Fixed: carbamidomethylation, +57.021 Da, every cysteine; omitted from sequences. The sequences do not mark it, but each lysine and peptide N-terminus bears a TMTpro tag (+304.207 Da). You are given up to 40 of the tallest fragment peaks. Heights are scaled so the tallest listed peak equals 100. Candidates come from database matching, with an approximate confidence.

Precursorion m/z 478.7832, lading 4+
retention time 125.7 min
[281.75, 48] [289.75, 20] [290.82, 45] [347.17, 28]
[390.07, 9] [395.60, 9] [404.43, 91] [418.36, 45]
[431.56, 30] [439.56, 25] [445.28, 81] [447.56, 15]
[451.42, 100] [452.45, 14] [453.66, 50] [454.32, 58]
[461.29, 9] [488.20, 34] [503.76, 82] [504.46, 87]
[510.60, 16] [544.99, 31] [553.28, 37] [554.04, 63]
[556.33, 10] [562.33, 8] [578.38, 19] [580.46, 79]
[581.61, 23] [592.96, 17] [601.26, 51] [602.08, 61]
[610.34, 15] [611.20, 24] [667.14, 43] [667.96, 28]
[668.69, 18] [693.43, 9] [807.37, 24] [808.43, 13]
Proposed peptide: ICNDVLSLLEK
Estimated confidence: 0.99
Molecular formula: C72[13C]14H148N16[15N]4O25S
Monoisotopic mass: 1911.0996 Da
Explained intensity: 39%
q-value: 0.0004
Peptide ends: one end was not made by the enzyme
Order not fixed by the main ion series: S7-L8
Annotated peaks: 418.36 b1+ | 447.56 y5++ | 451.42 y1+ | 452.45 y1+ isotope | 453.66 b5++ | 503.76 y6++ | 510.60 b6++ | 562.33 y2-H2O+ | 578.38 b2+ | 580.46 y2+ | 581.61 y2+ isotope | 610.34 b8++ | 611.20 y8++ | 667.14 b9++ | 693.43 y3+ | 807.37 b4+ | 808.43 b4+ isotope

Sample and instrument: The sample was obtained from Mus musculus. Digestion: trypsin. Instrument = Orbitrap Eclipse; fragmentation = CID. Expect fragment mass errors of up to 0.5 m/z.